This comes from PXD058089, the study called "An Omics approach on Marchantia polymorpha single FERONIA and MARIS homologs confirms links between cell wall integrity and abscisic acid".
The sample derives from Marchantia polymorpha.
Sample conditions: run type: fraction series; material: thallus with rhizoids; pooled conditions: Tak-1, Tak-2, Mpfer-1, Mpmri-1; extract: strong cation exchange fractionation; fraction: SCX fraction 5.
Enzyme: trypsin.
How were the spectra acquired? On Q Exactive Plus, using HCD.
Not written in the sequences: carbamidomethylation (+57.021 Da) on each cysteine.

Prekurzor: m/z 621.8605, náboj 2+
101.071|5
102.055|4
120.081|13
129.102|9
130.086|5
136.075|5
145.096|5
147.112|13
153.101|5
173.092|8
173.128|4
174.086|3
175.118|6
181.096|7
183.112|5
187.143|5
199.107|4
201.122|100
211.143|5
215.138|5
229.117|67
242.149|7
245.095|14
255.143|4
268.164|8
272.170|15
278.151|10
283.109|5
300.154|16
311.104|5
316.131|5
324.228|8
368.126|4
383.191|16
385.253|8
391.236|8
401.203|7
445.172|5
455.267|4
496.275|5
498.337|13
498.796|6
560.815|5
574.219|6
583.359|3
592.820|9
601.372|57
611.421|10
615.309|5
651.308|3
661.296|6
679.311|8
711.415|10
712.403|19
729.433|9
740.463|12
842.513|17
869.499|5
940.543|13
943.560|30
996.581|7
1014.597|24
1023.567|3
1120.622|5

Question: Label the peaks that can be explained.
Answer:
mz,ion
147.112,y1
278.151,y2
391.236,y3
601.372,y5
729.433,y6
842.513,y7
943.560,y8
1014.597,y9
229.117,b2
300.154,b3
401.203,b4
129.102,y1-18
130.086,y1-17
712.403,y6-17
996.581,y9-18
498.796,y9-18(2+)
383.191,b4-18
496.275,b5-18
201.122,a2
145.096,int AT-28
173.092,int AT
187.143,int TL-28
211.143,int PL
215.138,int TL
242.149,int LQ
324.228,int PLL
455.267,int PLLM
101.071,immonium Q

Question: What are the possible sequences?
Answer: DLATLQPLLMK
Reliability: 0.99
Likely also present: M(ox)YGPTIPM(ox)AEEILIPR (3+), giving y1 175.118, y2 272.170, b2 311.104, b3 368.126, y3 385.253, y4 498.337, y5 611.421, b6 679.311, y6 740.463, y7 869.499, y8 940.543